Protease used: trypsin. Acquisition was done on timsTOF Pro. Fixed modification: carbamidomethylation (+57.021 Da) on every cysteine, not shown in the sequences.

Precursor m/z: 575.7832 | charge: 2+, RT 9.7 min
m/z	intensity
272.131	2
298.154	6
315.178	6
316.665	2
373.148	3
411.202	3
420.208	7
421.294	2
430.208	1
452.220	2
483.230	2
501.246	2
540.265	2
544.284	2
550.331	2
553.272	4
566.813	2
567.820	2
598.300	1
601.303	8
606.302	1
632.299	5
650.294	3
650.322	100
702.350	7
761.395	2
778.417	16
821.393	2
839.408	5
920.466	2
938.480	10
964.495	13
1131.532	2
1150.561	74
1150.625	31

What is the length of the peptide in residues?
It has 9 residues.

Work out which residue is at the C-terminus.
R (arginine).

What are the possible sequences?
ADWKPTYNR, 99%

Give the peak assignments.
y3: 452.220
y4: 553.272
y5: 650.322
y6: 778.417
y7: 964.495
y8 2+: 540.265
b3: 373.148
b4: 501.246
b5: 598.300
y2-NH3: 272.131
y5-H2O 2+: 316.665
y6-NH3: 761.395
b4-H2O: 483.230
precursor: 1150.561
int. WK: 315.178
int. DWK: 430.208

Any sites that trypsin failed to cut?
Missed sites: 0.

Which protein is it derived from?
Dihydroxy-acid dehydratase (ilvD, B2UR52), residues 524 to 532.

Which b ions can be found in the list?
b3, b4 and b5.